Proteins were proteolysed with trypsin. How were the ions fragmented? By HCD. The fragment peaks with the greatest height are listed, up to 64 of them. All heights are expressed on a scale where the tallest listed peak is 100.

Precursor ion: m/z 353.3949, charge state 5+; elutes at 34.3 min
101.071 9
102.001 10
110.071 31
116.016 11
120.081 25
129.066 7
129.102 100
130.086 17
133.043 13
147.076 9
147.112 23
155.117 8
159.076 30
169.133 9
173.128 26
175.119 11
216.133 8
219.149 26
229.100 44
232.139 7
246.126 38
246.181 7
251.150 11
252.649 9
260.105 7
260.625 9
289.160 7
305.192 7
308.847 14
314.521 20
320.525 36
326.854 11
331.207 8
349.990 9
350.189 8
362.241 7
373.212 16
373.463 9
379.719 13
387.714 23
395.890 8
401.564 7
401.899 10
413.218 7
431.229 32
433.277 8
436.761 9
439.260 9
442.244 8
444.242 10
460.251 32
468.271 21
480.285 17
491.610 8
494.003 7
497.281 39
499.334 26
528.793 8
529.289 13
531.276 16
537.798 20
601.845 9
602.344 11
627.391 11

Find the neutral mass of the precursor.
Neutral mass: 1761.938 Da; formula: (m/z − 1.00728) × 5.

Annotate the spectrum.
* 147.112 = y_1 +K
* 362.241 = y_3 +SK
* 433.277 = y_4 +A
* 480.285 = y_8^2
* 320.525 = y_8^3
* 537.798 = y_9^2 +D
* 601.845 = y_10^2 +K
* 401.564 = y_10^3
* 439.260 = y_11^3 +L
* 468.271 = y_12^3 +S
* 497.281 = y_13^3 +S
* 129.102 = y_1-H2O
* 130.086 = y_1-NH3
* 528.793 = y_9-H2O^2
* 529.289 = y_9-NH3^2
* 133.043 = a_1
* 246.126 = a_2
* 349.990 = precursor-NH3^5
* 444.242 = internal SLKD
* 101.071 = imm Q
* 350.189 = precursor-NH3^5 iso1
* 401.899 = y_10^3 iso1
* 602.344 = y_10^2 iso1

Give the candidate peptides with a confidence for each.
C(+57.02)LSSLKDERIQASKK - high, 99%

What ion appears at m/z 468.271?
The signal at m/z 468.271 is annotated y_12^3: the last 12 residues (SLKDERIQASKK), charge 3+.

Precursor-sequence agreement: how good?
That is an error of -1.5 ppm, since the calculated m/z is 353.3954.